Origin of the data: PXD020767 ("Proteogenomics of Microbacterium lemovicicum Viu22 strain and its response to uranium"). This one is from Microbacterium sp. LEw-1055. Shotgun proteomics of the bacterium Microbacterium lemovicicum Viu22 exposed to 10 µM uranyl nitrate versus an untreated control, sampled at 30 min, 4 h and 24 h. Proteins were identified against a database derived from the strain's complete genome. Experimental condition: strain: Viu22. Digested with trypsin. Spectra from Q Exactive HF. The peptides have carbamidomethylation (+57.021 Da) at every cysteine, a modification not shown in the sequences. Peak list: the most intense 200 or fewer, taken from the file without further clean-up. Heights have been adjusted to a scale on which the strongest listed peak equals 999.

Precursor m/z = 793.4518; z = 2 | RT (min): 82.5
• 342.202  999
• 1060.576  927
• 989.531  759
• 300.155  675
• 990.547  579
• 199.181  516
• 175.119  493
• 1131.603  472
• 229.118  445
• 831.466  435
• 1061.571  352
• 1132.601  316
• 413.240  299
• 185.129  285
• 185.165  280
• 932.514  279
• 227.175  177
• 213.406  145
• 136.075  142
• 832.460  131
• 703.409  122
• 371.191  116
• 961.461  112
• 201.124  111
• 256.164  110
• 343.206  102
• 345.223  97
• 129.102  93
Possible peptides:
  ILDLAAGTGASSVALAR - 0.99
Mods: none
Chemical formula: C68H120N20O23
Calculated mass: 1584.8835 Da
Error: +3.5 ppm
Intensity explained: 84%
Cleavages seen: 9 of 16
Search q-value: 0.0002
Precursor neutral mass: 1584.889 Da
Residues whose order the peaks leave open: G9-A10, S11-A16
Ion assignments: 175.119 [y1] | 185.129 [int LA] | 199.181 [a2] | 201.124 [int LD-28] | 227.175 [b2] | 229.118 [int LD] | 256.164 [int LAA] | 300.155 [int DLA] | 342.202 [b3] | 343.206 [b3 iso1] | 371.191 [int DLAA] | 413.240 [int LDLA] | 703.409 [y7] | 831.466 [y9] | 932.514 [y10] | 989.531 [y11] | 1060.576 [y12] | 1061.571 [y12 iso1] | 1131.603 [y13] | 1132.601 [y13 iso1]